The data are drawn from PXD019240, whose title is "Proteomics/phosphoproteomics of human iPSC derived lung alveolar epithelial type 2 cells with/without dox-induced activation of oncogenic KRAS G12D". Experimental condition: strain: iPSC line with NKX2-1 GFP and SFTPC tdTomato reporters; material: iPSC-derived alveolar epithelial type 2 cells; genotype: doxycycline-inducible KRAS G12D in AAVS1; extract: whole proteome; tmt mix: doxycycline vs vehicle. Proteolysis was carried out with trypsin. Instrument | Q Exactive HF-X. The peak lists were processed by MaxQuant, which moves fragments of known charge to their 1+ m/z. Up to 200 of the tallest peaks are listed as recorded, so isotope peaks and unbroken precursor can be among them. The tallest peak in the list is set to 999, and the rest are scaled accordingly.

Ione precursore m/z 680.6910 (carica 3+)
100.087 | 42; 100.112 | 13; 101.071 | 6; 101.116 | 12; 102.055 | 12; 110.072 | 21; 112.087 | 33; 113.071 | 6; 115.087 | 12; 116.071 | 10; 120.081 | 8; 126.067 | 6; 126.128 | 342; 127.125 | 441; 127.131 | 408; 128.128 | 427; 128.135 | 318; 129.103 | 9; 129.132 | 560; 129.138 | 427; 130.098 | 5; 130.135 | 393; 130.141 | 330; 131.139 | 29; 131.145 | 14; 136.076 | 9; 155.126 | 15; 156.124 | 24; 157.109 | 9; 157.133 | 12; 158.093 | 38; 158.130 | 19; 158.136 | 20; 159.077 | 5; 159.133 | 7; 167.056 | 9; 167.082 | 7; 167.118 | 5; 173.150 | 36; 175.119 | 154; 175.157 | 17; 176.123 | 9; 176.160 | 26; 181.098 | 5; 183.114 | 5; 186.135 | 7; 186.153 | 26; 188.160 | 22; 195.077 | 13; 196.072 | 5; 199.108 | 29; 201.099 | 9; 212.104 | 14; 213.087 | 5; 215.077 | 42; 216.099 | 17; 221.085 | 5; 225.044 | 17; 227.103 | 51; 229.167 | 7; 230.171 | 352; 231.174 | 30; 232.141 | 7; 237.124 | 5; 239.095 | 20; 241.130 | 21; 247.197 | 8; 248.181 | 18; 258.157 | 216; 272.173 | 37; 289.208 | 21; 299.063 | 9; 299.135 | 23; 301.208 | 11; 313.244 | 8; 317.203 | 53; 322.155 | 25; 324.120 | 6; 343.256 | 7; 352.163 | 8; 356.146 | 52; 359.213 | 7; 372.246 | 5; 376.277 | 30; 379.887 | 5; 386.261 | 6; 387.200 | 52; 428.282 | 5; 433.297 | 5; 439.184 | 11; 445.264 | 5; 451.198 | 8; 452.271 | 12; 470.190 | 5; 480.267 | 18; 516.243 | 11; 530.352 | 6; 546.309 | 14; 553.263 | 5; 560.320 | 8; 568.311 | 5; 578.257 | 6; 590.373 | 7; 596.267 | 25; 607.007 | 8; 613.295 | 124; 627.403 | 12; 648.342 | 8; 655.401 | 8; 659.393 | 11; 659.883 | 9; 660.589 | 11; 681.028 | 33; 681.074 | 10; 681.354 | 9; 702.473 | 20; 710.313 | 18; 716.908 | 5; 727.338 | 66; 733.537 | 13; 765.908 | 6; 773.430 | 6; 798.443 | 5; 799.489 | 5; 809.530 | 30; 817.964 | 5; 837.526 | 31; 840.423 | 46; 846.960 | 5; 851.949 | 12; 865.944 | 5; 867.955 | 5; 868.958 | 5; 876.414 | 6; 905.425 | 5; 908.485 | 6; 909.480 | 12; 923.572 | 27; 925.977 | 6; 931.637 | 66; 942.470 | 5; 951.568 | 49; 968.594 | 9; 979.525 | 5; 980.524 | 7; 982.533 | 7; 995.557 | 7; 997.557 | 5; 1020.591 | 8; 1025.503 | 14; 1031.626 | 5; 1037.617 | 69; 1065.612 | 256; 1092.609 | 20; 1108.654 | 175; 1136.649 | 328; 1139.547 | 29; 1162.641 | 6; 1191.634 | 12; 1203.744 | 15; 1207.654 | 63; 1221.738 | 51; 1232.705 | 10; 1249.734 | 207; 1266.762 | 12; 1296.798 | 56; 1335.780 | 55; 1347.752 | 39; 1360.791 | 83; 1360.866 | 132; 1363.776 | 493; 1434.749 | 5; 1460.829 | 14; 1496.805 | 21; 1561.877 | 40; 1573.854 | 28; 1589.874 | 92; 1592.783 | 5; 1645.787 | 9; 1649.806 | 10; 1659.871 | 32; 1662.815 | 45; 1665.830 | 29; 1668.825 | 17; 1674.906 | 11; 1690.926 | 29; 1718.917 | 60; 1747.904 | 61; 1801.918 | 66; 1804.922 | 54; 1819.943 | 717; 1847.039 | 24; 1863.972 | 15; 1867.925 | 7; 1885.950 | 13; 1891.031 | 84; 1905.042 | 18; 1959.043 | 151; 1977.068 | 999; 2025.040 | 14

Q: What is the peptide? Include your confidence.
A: [TMT6plex]-SYK[TMT6plex]NNALNPEEM[Oxidation]R
Confidence: confident, 99%

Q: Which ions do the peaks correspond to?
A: 175.12 [y1], 322.16 [y2], 451.20 [y3], 317.20 [b1], 480.27 [b2], 837.53 [b3], 951.57 [b4], 1065.61 [b5], 1136.65 [b6], 1249.73 [b7], 1363.78 [b8], 1460.83 [b9], 1589.87 [b10], 1718.92 [b11], 157.11 [y1-H2O], 158.09 [y1-NH3], 258.16 [y2-CH4SO], 387.20 [y3-CH4SO], 516.24 [y4-CH4SO], 613.30 [y5-CH4SO], 727.34 [y6-CH4SO], 840.42 [y7-CH4SO], 1025.50 [y9-CH4SO], 1139.55 [y10-CH4SO], 1496.81 [y11-CH4SO], 1659.87 [y12-CH4SO], 560.32 [b6-NH3 2+], 1232.71 [b7-NH3], 289.21 [a1], 452.27 [a2], 809.53 [a3], 923.57 [a4], 1037.62 [a5], 1108.65 [a6], 1221.74 [a7], 1335.78 [a8], 1561.88 [a10], 1690.93 [a11], 356.15 [int PEE], 470.19 [int NPEE], 102.06 [immonium E], 112.09 [immonium R-NH3], 136.08 [immonium Y], 230.17 [whole tag], 126.13 [tag reporter], 127.13 [tag reporter], 127.13 [tag reporter], 128.13 [tag reporter], 128.14 [tag reporter], 129.13 [tag reporter], 129.14 [tag reporter], 130.14 [tag reporter], 130.14 [tag reporter], 131.14 [tag reporter], 131.15 [tag reporter], 176.12 [y1 M+1], 231.17 [whole tag M+1]

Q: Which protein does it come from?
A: Importin subunit alpha-7 (KPNA6, O60684), residues 16 to 28.

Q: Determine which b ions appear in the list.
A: b1, b2, b3, b4, b5, b6, b7, b8, b9, b10 and b11.